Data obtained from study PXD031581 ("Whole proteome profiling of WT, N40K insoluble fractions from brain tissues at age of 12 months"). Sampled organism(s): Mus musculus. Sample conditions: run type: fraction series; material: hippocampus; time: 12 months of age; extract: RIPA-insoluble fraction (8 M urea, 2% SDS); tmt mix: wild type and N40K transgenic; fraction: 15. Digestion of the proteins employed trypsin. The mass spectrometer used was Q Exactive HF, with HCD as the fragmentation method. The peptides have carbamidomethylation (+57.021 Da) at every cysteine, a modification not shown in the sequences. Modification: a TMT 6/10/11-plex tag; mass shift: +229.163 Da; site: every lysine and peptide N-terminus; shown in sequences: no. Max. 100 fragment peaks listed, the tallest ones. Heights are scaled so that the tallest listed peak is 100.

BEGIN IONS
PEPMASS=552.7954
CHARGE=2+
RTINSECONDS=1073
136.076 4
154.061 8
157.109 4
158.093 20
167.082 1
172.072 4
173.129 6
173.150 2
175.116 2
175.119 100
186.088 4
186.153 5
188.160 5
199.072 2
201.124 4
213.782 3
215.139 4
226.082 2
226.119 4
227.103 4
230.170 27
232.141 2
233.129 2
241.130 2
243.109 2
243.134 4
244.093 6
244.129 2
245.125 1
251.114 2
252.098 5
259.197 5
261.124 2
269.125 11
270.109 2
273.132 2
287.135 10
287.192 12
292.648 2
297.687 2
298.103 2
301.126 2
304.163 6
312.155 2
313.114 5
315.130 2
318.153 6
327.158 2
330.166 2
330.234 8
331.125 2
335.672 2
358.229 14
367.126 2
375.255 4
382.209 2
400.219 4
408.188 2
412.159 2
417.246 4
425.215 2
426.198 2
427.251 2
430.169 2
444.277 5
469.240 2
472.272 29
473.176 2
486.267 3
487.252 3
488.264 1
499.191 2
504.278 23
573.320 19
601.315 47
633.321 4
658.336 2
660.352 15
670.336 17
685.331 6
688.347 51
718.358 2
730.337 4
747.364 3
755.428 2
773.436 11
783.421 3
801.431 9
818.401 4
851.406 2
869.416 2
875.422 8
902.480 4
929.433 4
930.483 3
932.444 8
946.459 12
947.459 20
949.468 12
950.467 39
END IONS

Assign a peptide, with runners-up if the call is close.
GANESLER
Confidence: very strong, 99%
Other contenders: nothing close

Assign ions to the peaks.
{"175.119": "y1", "688.347": "b5", "601.315": "b4", "472.272": "b3", "230.170": "whole tag", "504.278": "y4", "158.093": "y1-NH3", "573.320": "a4", "670.336": "b5-H2O", "660.352": "a5", "358.229": "b2", "287.192": "b1", "773.436": "a6", "287.135": "y2-NH3", "801.431": "b6", "330.234": "a2", "244.093": "internal NE", "173.129": "internal SL-CO", "304.163": "y2", "444.277": "a3", "313.114": "internal NES-H2O", "259.197": "a1", "243.134": "internal LE", "730.337": "y6-NH3", "417.246": "y3", "633.321": "y5", "818.401": "y7", "186.088": "internal AN", "201.124": "internal SL", "400.219": "y3-NH3", "157.109": "y1-H2O", "215.139": "internal LE-CO", "747.364": "y6", "486.267": "y4-H2O", "783.421": "b6-H2O", "487.252": "y4-NH3", "226.082": "internal NE-H2O", "331.125": "internal NES", "244.129": "y4-NH3++", "312.155": "internal ESL-H2O", "315.130": "internal ANE", "330.166": "internal ESL"}

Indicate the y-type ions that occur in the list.
y1, y2, y3, y4, y5, y6 and y7.

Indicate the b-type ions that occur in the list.
b1, b2, b3, b4, b5 and b6.

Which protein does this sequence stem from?
Alpha-internexin (Ina, P46660), residues 331 to 338.